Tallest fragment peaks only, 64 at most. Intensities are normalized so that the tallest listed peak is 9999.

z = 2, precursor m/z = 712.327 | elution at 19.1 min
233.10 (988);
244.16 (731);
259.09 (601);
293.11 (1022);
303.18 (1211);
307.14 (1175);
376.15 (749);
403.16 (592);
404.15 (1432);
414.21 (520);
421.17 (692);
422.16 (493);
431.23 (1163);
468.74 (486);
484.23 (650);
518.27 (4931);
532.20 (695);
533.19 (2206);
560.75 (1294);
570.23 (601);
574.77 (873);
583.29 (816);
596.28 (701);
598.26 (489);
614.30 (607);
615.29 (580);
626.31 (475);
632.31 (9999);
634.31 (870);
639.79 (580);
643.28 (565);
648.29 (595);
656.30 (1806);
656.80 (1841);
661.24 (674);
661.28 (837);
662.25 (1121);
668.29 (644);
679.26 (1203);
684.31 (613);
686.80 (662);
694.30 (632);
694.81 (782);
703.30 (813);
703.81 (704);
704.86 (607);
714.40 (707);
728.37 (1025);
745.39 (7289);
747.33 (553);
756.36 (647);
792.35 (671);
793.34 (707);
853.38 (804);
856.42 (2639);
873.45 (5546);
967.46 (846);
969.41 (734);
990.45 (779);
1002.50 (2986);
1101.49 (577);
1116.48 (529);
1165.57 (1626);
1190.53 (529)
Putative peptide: EEYEQLNNTQR, very strong, 99%
Theoretical neutral mass: 1422.6375 Da | Intensity explained: 61% | Neutral mass: 1422.639 Da
Peaks accounted for:
- b2, 259.09
- int(EY), 293.11
- y2, 303.18
- b3-H2O, 404.15
- int(YEQ), 421.17
- b3, 422.16
- y4, 518.27
- b4-H2O, 533.19
- y9-NH3++, 574.77
- y9++, 583.29
- y5-H2O, 614.30
- y5-NH3, 615.29
- y5, 632.31
- b5-H2O, 661.24
- b5, 679.26
- precursor-NH3++, 703.81
- y6-NH3, 728.37
- y6, 745.39
- b6, 792.35
- y7-NH3, 856.42
- y7, 873.45
- y8, 1002.50
- y9, 1165.57

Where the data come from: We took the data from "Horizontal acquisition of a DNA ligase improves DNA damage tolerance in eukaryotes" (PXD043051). Sampled organism(s): Adineta vaga. Proteins were proteolysed with trypsin. Analysis was carried out on timsTOF Pro.